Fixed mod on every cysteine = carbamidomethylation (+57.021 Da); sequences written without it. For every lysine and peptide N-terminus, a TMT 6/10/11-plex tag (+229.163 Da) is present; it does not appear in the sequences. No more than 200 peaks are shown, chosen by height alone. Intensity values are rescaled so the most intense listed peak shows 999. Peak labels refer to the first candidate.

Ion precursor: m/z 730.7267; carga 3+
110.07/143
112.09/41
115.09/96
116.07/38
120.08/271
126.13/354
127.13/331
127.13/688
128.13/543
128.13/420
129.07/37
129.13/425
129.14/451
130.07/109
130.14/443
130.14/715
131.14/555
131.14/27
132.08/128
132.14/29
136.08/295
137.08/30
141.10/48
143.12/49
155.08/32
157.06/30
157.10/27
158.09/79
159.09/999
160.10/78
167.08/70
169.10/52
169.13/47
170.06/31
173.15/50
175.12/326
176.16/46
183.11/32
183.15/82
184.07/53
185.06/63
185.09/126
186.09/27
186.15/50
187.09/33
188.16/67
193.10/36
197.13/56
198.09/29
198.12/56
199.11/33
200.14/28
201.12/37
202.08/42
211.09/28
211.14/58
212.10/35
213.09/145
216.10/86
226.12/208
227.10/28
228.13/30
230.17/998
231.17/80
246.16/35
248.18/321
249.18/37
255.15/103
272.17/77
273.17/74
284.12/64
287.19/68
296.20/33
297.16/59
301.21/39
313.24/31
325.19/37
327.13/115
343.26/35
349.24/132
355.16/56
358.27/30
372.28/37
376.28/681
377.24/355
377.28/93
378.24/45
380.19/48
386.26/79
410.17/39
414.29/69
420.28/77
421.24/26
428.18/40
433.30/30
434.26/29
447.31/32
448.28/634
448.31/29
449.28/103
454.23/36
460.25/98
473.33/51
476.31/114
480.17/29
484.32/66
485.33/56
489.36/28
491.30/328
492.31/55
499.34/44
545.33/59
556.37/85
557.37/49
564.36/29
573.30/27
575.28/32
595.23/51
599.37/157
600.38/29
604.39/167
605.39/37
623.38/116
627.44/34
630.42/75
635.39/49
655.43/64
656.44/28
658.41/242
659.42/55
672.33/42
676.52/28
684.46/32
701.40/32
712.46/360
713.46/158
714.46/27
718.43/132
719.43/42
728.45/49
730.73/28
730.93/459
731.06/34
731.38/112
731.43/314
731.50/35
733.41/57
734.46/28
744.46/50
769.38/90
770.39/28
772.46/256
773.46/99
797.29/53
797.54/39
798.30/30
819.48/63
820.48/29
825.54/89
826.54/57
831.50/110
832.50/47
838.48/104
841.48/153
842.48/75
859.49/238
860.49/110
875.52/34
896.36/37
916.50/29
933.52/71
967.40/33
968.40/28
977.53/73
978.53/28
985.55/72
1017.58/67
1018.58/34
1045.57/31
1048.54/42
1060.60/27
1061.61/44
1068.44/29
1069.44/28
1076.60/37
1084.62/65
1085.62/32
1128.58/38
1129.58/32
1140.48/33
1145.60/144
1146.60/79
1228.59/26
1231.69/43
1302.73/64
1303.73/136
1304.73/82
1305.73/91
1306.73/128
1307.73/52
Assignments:
376.28 → y1 +K
491.30 → y2 +D
246.16 → y2++
604.39 → y3 +L
718.43 → y4 +N
819.48 → y5 +T
933.52 → y6 +N
1048.54 → y7 +D
1145.60 → y8 +P
573.30 → y8++
377.24 → b1 +F
448.28 → b2 +A
545.33 → b3 +P
658.41 → b4 +L
772.46 → b5 +N
859.49 → b6 +S
1045.57 → b7 +W
358.27 → y1-H2O
701.40 → y4-NH3
916.50 → y6-NH3
1128.58 → y8-NH3
841.48 → b6-H2O
349.24 → a1
420.28 → a2
630.42 → a4
744.46 → a5
831.50 → a6
1017.58 → a7
325.19 → PLN internal
327.13 → PDN internal
428.18 → PDNT internal
120.08 → immonium F
159.09 → immonium W
230.17 → tag ion
126.13 → reporter ion
127.13 → reporter ion
127.13 → reporter ion
128.13 → reporter ion
128.13 → reporter ion
129.13 → reporter ion
129.14 → reporter ion
130.14 → reporter ion
130.14 → reporter ion
131.14 → reporter ion
131.14 → reporter ion
132.14 → reporter ion isotope
160.10 → immonium W isotope
231.17 → tag ion isotope
377.28 → y1 isotope
378.24 → b1 isotope
449.28 → b2 isotope
492.31 → y2 isotope
605.39 → y3 isotope
659.42 → b4 isotope
719.43 → y4 isotope
773.46 → b5 isotope
820.48 → y5 isotope
832.50 → a6 isotope
842.48 → b6-H2O isotope
860.49 → b6 isotope
1018.58 → a7 isotope
1129.58 → y8-NH3 isotope
1146.60 → y8 isotope
Call: FAPLNSWPDNTNLDK (0.99)
Modifications: only the fixed ones; Elemental formula: C94[13C]8H154N22[15N]2O29; Calculated mass: 2189.1523 Da; Precursor error: +2.7 ppm; Share of listed intensity explained: 58%; Protein: Catalase-peroxidase (katG, Q31MN3); Taxon: Synechococcus elongatus; Measured neutral mass: 2189.158 Da

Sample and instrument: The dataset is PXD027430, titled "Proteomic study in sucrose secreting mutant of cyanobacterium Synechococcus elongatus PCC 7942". The specimen is from Synechococcus elongatus PCC 7942 = FACHB-805. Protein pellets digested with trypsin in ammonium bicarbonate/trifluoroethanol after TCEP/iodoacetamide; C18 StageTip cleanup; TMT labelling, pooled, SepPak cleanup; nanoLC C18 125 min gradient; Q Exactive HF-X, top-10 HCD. The sample: strain: PCC 7942. Proteins were cut into peptides with trypsin.